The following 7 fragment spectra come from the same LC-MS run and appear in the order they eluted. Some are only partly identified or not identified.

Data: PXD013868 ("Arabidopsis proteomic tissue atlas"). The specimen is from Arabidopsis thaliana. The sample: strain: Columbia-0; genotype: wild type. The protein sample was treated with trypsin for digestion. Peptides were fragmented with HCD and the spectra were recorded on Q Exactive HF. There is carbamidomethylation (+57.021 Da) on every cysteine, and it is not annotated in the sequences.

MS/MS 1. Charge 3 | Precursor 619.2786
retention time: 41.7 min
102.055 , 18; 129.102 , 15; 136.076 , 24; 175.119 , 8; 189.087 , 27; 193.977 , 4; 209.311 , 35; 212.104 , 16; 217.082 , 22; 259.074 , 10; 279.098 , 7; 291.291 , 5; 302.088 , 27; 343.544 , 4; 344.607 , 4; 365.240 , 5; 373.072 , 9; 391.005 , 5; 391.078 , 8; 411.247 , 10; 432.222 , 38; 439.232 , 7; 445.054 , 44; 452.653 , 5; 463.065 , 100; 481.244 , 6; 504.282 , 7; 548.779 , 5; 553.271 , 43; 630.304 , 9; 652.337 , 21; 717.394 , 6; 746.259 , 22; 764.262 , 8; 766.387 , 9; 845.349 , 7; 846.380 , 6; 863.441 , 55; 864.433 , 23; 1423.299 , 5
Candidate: EM[Oxidation]DDKEVEPNVNTYR isolated at M+1
Est. probability: 99%
Other candidates: -
Identified fragments: {"863.441": "y7", "553.271": "y4", "432.222": "y7++", "136.076": "imm. Y", "746.259": "b6-H2O", "652.337": "y5", "102.055": "a1", "259.074": "b2-H2O", "766.387": "y6", "764.262": "b6", "175.119": "y1", "439.232": "y3", "845.349": "b7-H2O"}

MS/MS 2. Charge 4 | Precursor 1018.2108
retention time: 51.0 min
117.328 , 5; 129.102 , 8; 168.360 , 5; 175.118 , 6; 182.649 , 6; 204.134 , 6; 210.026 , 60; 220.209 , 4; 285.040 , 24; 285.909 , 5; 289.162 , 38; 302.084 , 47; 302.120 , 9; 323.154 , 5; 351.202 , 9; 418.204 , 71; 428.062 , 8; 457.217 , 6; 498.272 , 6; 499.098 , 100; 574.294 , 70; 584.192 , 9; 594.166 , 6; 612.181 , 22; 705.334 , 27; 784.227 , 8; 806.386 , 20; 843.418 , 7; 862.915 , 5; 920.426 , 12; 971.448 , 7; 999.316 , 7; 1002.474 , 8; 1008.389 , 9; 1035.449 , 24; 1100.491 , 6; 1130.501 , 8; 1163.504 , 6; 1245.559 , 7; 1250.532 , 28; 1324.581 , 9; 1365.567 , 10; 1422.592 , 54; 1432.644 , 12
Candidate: LGKEESAESASSSGTGTTEGEKQQQQSGSTEEQDTFFGK isolated at M+2
Est. probability: 45%
Other candidates: -
Identified fragments: {"351.202": "y3", "1002.474": "b10", "129.102": "y1-H2O", "971.448": "y8", "1245.559": "b13-H2O", "1100.491": "y9", "498.272": "y4", "204.134": "y2", "457.217": "b9-H2O++"}

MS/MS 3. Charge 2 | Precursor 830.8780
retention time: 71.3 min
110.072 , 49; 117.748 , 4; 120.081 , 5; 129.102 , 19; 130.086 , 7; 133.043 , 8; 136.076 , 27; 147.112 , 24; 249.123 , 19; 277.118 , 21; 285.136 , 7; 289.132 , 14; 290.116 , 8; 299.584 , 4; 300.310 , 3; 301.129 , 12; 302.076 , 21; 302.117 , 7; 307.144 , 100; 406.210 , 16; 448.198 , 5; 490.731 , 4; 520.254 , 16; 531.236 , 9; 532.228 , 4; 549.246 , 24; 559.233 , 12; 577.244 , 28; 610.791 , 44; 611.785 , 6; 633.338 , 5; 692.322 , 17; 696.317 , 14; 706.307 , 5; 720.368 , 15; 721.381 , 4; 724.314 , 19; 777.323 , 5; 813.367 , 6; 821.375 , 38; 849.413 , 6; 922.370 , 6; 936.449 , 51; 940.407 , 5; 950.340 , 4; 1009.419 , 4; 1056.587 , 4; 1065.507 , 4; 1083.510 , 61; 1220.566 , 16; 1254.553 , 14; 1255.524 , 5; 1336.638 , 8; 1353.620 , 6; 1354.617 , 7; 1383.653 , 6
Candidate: EFYHFSESLNVCK isolated at M+1
Est. probability: 99%
Other candidates: -
Identified fragments: {"307.144": "y2", "1083.510": "y9", "936.449": "y8", "110.072": "imm. H", "610.791": "y10++", "821.375": "precursor-H2O++", "577.244": "b4", "136.076": "imm. Y", "147.112": "y1", "549.246": "a4", "277.118": "b2", "129.102": "y1-H2O", "724.314": "b5", "249.123": "a2", "692.322": "y11++", "520.254": "y4", "1220.566": "y10", "406.210": "y3", "720.368": "y6", "696.317": "a5", "289.132": "y2-H2O", "1254.553": "b10", "559.233": "b4-H2O", "301.129": "internal YH", "290.116": "y2-NH3", "133.043": "imm. C(cam)", "130.086": "y1-NH3", "285.136": "internal HF", "1354.617": "b11 isotope", "1383.653": "y11", "1353.620": "b11", "849.413": "y7", "922.370": "b7-H2O", "633.338": "y5", "120.081": "imm. F", "448.198": "internal FYH", "706.307": "b5-H2O", "1009.419": "b8-H2O", "1065.507": "y9-H2O"}

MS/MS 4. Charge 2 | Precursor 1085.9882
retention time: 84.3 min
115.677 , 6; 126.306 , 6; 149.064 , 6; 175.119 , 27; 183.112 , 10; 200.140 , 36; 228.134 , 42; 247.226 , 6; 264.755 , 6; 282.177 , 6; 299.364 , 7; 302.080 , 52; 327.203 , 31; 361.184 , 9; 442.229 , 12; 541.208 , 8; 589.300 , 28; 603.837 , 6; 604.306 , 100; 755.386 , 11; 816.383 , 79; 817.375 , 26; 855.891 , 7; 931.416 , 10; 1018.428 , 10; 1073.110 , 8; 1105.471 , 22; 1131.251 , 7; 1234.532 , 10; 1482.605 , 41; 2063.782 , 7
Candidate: NLVDFVTM[Oxidation]ESSDPDPSTGSR isolated at M+1
Est. probability: 99%
Other candidates: -
Identified fragments: {"604.306": "y6", "816.383": "y8", "228.134": "b2", "1482.605": "y14", "200.140": "a2", "327.203": "b3", "589.300": "b5", "175.119": "y1", "1105.471": "y11", "442.229": "b4", "1234.532": "y12", "1018.428": "y10", "931.416": "y9"}

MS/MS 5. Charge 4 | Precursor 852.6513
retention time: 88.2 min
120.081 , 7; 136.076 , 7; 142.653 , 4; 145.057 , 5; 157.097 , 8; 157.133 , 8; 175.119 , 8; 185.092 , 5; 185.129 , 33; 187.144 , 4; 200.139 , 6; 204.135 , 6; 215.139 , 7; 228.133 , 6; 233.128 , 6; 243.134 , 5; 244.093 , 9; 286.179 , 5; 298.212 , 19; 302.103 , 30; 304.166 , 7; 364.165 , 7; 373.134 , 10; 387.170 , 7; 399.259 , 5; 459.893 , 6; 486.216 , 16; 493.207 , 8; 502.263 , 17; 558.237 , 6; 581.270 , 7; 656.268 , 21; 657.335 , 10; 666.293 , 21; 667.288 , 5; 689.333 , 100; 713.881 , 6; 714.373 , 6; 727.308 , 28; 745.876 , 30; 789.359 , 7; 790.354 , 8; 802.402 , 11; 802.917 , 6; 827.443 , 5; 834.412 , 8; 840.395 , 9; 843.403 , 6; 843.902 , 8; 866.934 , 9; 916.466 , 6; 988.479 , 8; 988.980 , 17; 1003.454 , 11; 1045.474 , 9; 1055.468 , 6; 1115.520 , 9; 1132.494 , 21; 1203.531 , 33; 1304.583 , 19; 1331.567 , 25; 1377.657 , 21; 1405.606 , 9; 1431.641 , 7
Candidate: SPMASPHSPYFEVNEELLPYGASLHASM[Oxidation]ATR isolated at M+2
Est. probability: 70%
Other candidates: SPMASPHSPYFEVN[Deamidated]EELLPYGASLHASM[Oxidation]ATR isolated at M+1 (prob. 15%)
Identified fragments, assuming the first: {"689.333": "y13++", "745.876": "y14++", "1331.567": "b12", "1377.657": "y13", "666.293": "b12++", "988.980": "y18++ isotope", "373.134": "internal NEE", "657.335": "y13-CH4SO++", "866.934": "y16++", "175.119": "y1", "988.479": "y18++", "157.097": "a2", "581.270": "y5", "789.359": "y7", "120.081": "imm. F", "387.170": "b4", "136.076": "imm. Y", "459.893": "y13+++", "713.881": "y14-CH4SO++", "1055.468": "b10", "185.092": "b2"}

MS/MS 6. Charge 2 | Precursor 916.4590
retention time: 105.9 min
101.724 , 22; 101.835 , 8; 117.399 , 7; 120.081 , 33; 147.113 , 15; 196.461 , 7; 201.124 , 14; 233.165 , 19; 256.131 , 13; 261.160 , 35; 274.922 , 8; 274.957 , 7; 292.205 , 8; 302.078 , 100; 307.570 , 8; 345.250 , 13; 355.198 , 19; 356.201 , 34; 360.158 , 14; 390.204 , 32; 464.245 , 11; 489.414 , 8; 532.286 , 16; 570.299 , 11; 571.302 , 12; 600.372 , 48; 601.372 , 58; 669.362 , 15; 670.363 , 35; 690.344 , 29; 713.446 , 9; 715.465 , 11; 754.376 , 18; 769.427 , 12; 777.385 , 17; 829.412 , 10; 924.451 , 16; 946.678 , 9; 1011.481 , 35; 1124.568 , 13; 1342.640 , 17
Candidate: FLEVSMLSFSPEYGPK isolated at M+1
Est. probability: 99%
Other candidates: -
Identified fragments: {"261.160": "b2", "1011.481": "y9", "120.081": "imm. F", "390.204": "b3", "690.344": "y6", "233.165": "a2", "1342.640": "y12", "777.385": "y7", "924.451": "y8", "147.113": "y1", "1124.568": "y10", "464.245": "y4"}

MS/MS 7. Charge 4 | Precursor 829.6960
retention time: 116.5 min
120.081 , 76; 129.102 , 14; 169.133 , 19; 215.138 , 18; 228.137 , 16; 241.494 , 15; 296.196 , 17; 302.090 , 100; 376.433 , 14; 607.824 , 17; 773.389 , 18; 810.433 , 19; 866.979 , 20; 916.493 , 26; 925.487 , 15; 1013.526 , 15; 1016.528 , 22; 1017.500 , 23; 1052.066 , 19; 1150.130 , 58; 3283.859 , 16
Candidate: ITVSCIENVPVATVVLGEHLHLSVGDDLLSK isolated at M+1
Est. probability: 30%
Other candidates: ITVSCIEN[Deamidated]VPVATVVLGEHLHLSVGDDLLSK (prob. 30%)
Identified fragments, assuming the first: {"1150.130": "y22++", "916.493": "y17++", "1016.528": "b9", "866.979": "y16++", "1052.066": "y20++", "810.433": "y15++", "773.389": "y14-NH3++", "215.138": "b2", "296.196": "b3-H2O", "129.102": "y1-H2O"}